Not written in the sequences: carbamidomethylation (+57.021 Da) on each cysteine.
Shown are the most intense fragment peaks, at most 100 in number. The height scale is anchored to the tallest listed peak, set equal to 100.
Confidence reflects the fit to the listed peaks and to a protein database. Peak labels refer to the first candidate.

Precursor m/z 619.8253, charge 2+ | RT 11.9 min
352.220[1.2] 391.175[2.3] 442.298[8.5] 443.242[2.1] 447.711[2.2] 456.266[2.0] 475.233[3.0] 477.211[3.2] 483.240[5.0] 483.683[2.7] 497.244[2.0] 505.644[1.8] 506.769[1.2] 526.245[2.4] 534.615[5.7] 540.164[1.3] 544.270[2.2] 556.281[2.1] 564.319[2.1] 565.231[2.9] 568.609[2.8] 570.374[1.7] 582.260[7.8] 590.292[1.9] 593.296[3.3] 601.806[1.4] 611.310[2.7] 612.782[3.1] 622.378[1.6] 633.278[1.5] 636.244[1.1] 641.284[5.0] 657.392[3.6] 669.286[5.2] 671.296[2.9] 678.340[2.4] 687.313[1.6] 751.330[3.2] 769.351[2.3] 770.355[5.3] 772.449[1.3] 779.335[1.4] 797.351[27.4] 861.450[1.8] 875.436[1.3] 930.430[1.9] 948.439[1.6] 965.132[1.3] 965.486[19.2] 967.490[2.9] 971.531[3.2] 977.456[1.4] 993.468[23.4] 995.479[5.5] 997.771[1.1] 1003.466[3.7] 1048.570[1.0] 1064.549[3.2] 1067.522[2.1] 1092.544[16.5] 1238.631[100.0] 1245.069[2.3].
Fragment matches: y4 at 442.298; y6 +SQ at 657.392; y9 +GQE at 971.531; y10^2 +R at 564.319; b5 at 582.260; b6 +S at 669.286; b7 +Q at 797.351; b8^2 +P at 447.711; b9 +V at 993.468; b9^2 at 497.244; b10 +V at 1092.544; b5-NH3 at 565.231; b7-H2O at 779.335; a10 at 1064.549; precursor-NH3^2 at 611.310
Hits: {"[Gln->pyro-Glu]-QRGQESQPVVK": "99%"}
Mods: cyclisation to pyroglutamate on the N-terminus
Molecular formula: C52H87N17O18
Monoisotopic mass: 1237.6415 Da
Mass error: -4.4 ppm
Explained intensity: 33%
Cleavages seen: 8 of 10
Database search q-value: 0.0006
Measured neutral mass: 1237.636 Da

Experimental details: Proteins were proteolysed with trypsin. Instrument = timsTOF Pro.